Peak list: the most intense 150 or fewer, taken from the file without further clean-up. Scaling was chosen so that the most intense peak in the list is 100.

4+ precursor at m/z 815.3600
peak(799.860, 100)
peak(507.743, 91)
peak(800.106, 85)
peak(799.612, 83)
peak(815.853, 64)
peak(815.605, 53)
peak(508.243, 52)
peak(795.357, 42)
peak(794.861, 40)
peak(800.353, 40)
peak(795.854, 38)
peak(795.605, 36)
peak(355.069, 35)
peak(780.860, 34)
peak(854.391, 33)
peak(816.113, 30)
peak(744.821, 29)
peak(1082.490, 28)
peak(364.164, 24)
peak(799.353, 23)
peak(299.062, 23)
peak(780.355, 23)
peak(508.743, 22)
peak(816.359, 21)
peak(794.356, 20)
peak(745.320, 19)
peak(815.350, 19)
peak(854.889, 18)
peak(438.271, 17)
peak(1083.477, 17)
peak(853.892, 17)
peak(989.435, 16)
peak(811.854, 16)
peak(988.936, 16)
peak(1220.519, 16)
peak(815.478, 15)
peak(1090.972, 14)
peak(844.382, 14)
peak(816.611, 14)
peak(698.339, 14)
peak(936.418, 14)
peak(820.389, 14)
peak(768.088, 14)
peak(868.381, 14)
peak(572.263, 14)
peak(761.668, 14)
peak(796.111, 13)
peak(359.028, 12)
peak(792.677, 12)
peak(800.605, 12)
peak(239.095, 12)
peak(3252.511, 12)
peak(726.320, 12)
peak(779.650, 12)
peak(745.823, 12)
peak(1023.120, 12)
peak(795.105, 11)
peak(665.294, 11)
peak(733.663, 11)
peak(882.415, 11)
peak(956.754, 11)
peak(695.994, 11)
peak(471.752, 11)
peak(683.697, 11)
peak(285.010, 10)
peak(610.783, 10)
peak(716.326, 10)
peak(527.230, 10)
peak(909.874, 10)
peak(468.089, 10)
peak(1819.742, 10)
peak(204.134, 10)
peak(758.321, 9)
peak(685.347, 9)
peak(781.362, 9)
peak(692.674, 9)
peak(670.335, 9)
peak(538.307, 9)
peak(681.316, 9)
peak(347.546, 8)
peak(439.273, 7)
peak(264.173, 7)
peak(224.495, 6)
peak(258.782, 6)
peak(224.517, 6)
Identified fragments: y2+ 204.134; y3+ 364.164; b8++ 507.743; b8++ isotope 508.243; b8++ 2nd isotope 508.743; y4+ 527.230; b4-NH3+ 538.307; b9++ 572.263; b5-NH3+ 698.339; b19+++ 726.320; b13++ 744.821; b13++ isotope 745.320; b13++ 2nd isotope 745.823; b14++ 794.356; y6+ 820.389; b7-NH3+ 882.415; y8+ 1082.490
Top hit: LRREC(+57.02)PSDEC(+57.02)GAGVFM(+15.99)ASHFDRHYC(+57.02)GK (probable)
Modified residues: carbamidomethylation on C5, carbamidomethylation on C10, oxidation on M16 and carbamidomethylation on C25; Elemental formula: C135H204N44O43S4; Intensity explained: 22%; Bond coverage: 9 of 26; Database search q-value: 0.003; Source protein: Ubiquitin-ribosomal protein eS31 fusion protein (RPS27A, P62979); Protein's organism: Homo sapiens; Neutral mass: 3257.411 Da; Stretches of unproven order: L1-D8, C10-G13, F15-H19, F20-D21, R22-H23, G26-K27

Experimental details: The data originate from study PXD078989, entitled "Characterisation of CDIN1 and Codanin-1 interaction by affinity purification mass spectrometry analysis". Derived from Homo sapiens. The sample: strain: HUDEP-2. The protein sample was treated with trypsin for digestion. Instrument used: Q Exactive. Fragmentation used: HCD.